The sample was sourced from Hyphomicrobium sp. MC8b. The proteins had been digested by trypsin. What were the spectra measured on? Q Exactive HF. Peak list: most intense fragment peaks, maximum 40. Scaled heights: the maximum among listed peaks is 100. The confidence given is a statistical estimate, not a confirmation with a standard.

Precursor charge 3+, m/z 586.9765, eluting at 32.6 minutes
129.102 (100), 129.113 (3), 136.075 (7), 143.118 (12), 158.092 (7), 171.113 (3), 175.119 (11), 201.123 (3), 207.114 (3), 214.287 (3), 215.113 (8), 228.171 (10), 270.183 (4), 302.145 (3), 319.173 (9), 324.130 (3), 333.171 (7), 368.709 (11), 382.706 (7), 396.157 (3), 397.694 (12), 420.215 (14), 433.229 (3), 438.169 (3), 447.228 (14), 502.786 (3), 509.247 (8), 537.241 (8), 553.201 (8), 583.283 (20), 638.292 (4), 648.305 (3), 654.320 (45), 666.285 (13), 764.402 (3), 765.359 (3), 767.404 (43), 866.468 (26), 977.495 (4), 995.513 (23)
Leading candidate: VKLDNGHEVIAYTSGR
Confidence: 98%
Theoretical neutral mass: 1757.9060 Da | Error: +0.9 ppm | Share of listed intensity explained: 55% | Cleavages seen: 9 of 15 | Residues whose order the peaks leave open: V1-K2, L3-H7, S14-G15
Fragment assignments: {"imm(R)": 129.11, "imm(Y)": 136.08, "y1-NH3": 158.09, "y1": 175.12, "y2-NH3": 215.11, "b2": 228.17, "y3-NH3": 302.15, "y3": 319.17, "internal-GHE": 324.13, "b7++": 382.71, "y4": 420.22, "b8++": 447.23, "y5": 583.28, "y6": 654.32, "b7": 764.40, "y7": 767.40, "y8": 866.47, "y9-H2O": 977.50, "y9": 995.51}